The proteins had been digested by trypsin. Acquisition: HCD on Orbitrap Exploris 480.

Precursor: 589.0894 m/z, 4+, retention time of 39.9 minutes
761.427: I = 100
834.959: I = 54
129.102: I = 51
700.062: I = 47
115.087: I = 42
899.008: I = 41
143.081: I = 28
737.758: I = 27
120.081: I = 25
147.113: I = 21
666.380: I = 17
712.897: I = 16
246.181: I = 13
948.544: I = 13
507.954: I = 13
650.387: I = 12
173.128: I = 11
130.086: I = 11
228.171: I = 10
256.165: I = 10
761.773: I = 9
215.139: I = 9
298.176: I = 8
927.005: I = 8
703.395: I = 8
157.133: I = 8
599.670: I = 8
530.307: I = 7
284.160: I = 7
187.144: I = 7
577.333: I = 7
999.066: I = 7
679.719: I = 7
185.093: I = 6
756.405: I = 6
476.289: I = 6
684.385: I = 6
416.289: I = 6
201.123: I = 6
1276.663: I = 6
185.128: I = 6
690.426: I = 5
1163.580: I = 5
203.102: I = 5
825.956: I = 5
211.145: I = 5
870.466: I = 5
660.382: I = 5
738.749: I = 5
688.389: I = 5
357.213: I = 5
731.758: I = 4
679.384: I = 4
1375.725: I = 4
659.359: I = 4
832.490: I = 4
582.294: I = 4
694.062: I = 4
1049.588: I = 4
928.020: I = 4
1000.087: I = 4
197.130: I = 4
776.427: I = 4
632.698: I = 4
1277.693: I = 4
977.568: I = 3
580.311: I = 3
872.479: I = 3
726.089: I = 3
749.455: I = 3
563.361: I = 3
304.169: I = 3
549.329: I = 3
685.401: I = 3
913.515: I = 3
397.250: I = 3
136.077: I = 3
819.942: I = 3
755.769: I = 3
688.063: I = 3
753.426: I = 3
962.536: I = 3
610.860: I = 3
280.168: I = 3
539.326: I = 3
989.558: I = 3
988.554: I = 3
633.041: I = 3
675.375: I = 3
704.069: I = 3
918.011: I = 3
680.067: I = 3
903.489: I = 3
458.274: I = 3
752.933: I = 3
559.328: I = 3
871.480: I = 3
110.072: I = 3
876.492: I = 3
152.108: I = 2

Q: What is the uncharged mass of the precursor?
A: Evaluating 4 × (m/z − 1.00728) gives 2352.328 Da.

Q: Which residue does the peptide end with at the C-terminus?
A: The residue is lysine (K).

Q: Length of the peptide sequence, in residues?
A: It has 22 residues.

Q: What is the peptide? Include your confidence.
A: AALTTVKFPGFSRDIVSFGLVK [secure, 99%]

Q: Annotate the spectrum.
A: a2 115.087; immonium F 120.081; y1-H2O 129.102; y1-NH3 130.086; b2 143.081; y1 147.113; int(AL-CO) 157.133; int(TV-CO) 173.128; int(TT-H2O) 185.093; int(AL) 185.128; int(LT-CO) 187.144; int(LT-H2O) 197.130; int(TV) 201.123; int(TT) 203.102; int(LT) 215.139; a3 228.171; y2 246.181; b3 256.165; b4 357.213; y4 416.289; int(TVKF) 476.289; y14^3 507.954; b6-H2O 539.326; y5 563.361; y16^3 599.670; y11^2 610.860; y17^3 632.698; y6 650.387; y18^3 666.380; y12-H2O^2 675.375; y12^2 684.385; y19^3 700.062; b20^3 703.395; y13^2 712.897; y20^3 737.758; y7 749.455; y14^2 761.427; y15-H2O^2 825.956; b8 832.490; y15^2 834.959; y16^2 899.008; y17^2 948.544; y9 977.568; y18^2 999.066; y19^2 1049.588

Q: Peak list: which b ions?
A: b2, b3, b4, b8 and b20.